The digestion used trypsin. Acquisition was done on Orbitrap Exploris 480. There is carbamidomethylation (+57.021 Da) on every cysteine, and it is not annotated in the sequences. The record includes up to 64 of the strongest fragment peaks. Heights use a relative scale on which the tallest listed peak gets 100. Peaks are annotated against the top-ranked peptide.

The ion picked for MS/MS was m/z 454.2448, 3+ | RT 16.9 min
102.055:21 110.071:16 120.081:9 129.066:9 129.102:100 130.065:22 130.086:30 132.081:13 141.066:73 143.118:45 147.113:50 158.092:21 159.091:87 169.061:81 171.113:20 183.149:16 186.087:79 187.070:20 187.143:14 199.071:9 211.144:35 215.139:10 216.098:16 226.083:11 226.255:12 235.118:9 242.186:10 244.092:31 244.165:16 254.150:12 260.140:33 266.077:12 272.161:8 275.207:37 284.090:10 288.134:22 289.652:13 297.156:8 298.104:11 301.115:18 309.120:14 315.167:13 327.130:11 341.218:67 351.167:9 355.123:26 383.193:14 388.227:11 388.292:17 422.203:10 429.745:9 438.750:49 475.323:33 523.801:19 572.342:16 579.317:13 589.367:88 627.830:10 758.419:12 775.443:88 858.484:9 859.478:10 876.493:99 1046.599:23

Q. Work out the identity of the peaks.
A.
147.113 y1
275.207 y2
775.443 y6
388.227 y6 2+
876.493 y7
438.750 y7 2+
1046.599 y9
523.801 y9 2+
187.070 b2
129.102 y1-H2O
130.086 y1-NH3
758.419 y6-NH3
858.484 y7-H2O
859.478 y7-NH3
429.745 y7-H2O 2+
579.317 y10-NH3 2+
169.061 b2-H2O
298.104 b3-NH3
355.123 b4-NH3
254.150 int. GLT-H2O
272.161 int. GLT
301.115 int. DQG

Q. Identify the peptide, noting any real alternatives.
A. ADQGLTIQMQKK - 99%

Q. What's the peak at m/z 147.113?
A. That's y1 at m/z 147.113, in other words the last residue (K), charge 1+.

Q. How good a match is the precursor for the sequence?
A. The calculated m/z is 454.2466, so the error is -4.0 ppm.